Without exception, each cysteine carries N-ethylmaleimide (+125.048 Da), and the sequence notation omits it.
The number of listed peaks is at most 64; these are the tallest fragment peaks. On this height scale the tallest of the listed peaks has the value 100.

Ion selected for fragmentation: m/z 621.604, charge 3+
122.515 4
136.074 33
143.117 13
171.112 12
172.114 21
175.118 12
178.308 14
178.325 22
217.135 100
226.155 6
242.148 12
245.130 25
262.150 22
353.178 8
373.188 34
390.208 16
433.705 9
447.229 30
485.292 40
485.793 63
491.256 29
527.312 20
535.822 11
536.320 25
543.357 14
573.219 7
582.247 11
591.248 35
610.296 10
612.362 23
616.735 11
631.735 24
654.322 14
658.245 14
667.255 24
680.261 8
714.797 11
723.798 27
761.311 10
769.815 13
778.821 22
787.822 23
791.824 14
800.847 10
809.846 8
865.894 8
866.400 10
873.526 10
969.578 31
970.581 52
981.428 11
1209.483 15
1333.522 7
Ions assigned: y1+ 175.118, y2+ 262.150, y3+ 390.208, y4+ 491.256, y5+ 654.322, y13++ 809.846, b2+ 245.130, b3+ 373.188, b8+ 866.400, b9+ 981.428, b10+ 1209.483, y11-H2O++ 680.261, a2+ 217.135, internal-LAG 242.148, Y immonium 136.074
Possible sequences:
1. MLQLAGVEDCYTQSR and an aluminium ion in place of three protons (+23.958 Da), position not fixed by the fragments | 0.90
Species: Rhodotorula toruloides

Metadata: Species listed for the study: Yarrowia lipolytica and Rhodotorula toruloides. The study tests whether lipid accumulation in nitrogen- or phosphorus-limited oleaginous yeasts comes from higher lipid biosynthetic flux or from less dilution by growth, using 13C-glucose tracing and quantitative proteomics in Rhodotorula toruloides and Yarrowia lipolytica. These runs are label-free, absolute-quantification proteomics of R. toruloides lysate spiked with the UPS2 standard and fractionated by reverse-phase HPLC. Experimental condition: strain: IFO0880; material: cells; method: label-free data-dependent acquisition, Orbitrap Fusion Lumos. Proteins were digested with trypsin. These are HCD spectra.